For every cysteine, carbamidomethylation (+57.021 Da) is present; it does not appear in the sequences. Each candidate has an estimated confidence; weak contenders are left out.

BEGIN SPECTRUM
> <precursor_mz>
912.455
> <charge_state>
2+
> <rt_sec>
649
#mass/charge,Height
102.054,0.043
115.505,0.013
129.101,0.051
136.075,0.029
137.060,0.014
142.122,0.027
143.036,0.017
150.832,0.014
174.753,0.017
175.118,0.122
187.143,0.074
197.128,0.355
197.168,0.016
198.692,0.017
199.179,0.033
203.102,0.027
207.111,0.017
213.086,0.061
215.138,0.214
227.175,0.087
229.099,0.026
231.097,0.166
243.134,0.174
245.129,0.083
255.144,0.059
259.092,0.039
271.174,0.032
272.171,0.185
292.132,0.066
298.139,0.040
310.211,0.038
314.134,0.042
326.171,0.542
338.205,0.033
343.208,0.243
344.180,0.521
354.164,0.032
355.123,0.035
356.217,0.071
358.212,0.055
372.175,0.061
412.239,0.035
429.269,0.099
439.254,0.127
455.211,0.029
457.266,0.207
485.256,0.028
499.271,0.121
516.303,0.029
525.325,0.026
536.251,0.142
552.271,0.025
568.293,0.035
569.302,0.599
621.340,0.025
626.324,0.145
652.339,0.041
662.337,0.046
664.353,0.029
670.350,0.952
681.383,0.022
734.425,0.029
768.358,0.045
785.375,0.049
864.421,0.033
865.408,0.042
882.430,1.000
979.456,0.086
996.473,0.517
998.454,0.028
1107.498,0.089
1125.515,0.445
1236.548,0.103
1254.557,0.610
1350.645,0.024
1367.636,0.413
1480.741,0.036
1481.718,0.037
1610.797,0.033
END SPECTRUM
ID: LTELLEENPDTPEAPR, probability 99%
Formula: C78H126N20O30; Backbone bonds with an ion: 13 of 15; Precursor neutral mass: 1822.895 Da
Labelled peaks: y8 = 882.43, y6 = 670.35, y11 = 1254.56, y5 = 569.30, b3-H2O = 326.17, b3 = 344.18, y9 = 996.47, y10 = 1125.52, y12 = 1367.64, b2-H2O = 197.13, y3 = 343.21, b2 = 215.14, b4 = 457.27, y2 = 272.17, internal-EL = 243.13, internal-TE = 231.10, b4-H2O = 439.25, y1 = 175.12, y11-H2O = 1236.55, a4 = 429.27, y10-H2O = 1107.50, internal-LL = 227.18, y9-NH3 = 979.46, a2 = 187.14, internal-ELL = 356.22, internal-LEE = 372.18, internal-PD = 213.09, y2-NH3 = 255.14, y7 = 785.38, y7-NH3 = 768.36, immonium E = 102.05, internal-PDT = 314.13, y8-NH3 = 865.41, y6-H2O = 652.34, internal-PEA = 298.14, internal-EE = 259.09, y8-H2O = 864.42, internal-LL-CO = 199.18, internal-ELL-H2O = 338.21, internal-LEE-H2O = 354.16, internal-ELLE = 485.26, internal-TE-CO = 203.10, y5-NH3 = 552.27, b6-H2O = 681.38

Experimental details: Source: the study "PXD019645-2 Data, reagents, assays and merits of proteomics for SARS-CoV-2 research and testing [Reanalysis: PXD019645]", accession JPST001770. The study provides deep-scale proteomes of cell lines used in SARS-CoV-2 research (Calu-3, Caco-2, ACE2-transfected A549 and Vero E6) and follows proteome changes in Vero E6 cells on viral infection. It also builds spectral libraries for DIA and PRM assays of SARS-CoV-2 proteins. Digestion was done with trypsin. Mass spectrometer: Orbitrap Fusion Lumos.